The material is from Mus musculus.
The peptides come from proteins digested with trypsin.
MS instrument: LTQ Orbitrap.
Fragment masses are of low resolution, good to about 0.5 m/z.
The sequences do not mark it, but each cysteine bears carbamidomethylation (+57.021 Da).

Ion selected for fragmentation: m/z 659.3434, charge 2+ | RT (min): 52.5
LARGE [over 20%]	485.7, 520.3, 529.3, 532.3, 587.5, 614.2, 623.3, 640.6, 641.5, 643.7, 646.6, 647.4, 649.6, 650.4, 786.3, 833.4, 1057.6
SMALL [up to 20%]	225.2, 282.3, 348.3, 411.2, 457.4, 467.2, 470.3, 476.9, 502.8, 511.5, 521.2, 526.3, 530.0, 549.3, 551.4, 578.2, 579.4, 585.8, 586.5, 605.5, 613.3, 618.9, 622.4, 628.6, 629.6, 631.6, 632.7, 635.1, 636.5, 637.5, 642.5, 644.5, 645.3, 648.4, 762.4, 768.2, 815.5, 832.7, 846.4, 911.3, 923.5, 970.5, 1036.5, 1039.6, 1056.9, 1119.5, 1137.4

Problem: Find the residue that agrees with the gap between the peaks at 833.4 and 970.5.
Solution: With a residue mass of 137.1, histidine (H) matches the gap of 137.1.

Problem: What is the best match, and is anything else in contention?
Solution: FLSHWDHITR[+6.0201], probability 99%

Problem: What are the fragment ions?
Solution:
y8²⁺ 529.3
y4 532.3
y6 833.4
prec-H2O²⁺ 650.4
y7²⁺ 485.7
y5 647.4
b6 786.3
y8 1057.6
y8-H2O²⁺ 520.3
y7 970.5
y9²⁺ 585.8
b8 1036.5
b9-H2O 1119.5
a4 457.4
b3 348.3
y2 282.3
y5 iso1 648.4
b9 1137.4
y6-H2O 815.5
b7 923.5
y8-H2O 1039.6
b4-H2O 467.2

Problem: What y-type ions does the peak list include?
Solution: y2, y4, y5, y6, y7, y8 and y9.